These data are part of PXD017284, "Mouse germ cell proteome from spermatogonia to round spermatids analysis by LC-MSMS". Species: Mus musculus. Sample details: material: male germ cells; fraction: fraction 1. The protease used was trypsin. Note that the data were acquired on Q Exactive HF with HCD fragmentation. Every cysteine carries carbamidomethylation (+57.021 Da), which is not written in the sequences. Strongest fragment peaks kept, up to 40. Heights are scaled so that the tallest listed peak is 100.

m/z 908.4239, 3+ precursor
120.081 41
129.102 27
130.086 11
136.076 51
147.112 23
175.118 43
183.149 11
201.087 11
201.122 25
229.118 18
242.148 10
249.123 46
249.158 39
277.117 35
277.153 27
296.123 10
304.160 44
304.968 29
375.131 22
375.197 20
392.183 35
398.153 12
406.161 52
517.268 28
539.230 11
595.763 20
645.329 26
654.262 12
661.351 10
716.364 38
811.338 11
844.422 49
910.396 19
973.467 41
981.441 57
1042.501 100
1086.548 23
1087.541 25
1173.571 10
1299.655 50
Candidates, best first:
* [Carbamyl]-MAEIGEHVAPSEAANSLEQAQAAAER - 0.80
* something else - 0.20
Precursor neutral mass: 2722.250 Da
Peak annotations:
- 175.118: y1
- 304.160: y2
- 375.131: b3
- 375.197: y3
- 517.268: y5
- 645.329: y6
- 716.364: y7
- 811.338: b7
- 844.422: y8
- 910.396: b8
- 973.467: y9
- 981.441: b9
- 1086.548: y10
- 1173.571: y11